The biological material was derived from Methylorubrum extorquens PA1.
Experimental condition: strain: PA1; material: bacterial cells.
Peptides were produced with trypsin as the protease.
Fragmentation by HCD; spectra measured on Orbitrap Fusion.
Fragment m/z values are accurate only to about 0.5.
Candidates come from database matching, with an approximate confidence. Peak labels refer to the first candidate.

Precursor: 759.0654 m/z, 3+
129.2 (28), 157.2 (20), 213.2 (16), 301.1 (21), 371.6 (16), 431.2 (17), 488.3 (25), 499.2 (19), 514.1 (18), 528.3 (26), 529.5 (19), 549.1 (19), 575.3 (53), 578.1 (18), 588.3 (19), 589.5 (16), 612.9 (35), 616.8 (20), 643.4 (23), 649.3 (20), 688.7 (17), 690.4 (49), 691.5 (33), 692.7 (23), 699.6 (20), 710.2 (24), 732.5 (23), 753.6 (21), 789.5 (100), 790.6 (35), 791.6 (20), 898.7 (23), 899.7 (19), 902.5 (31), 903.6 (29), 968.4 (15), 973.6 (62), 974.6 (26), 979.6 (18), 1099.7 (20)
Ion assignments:
y4: 431.2
y5 +G: 488.3
y6 +S: 575.3
y7 +D: 690.4
y8 +V: 789.5
y9 +I: 902.5
y10 +A: 973.6
y14++: 753.6
b5: 499.2
b9: 898.7
y1-H2O: 129.2
y8 iso1: 790.6
y10 iso1: 974.6
Peptide: AKAVELGTQMC(cam)IAIVDSGGNLK (99%)
Calculated mass: 2274.1712 Da
Error: +1.4 ppm
Matched intensity: 46%
Bonds covered: 10 of 21
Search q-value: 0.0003
Protein match: Formaldehyde-sensing protein EfgA (efgA, P0DX96)
Protein positions: 17-38
Species: Methylorubrum extorquens
Neutral mass: 2274.174 Da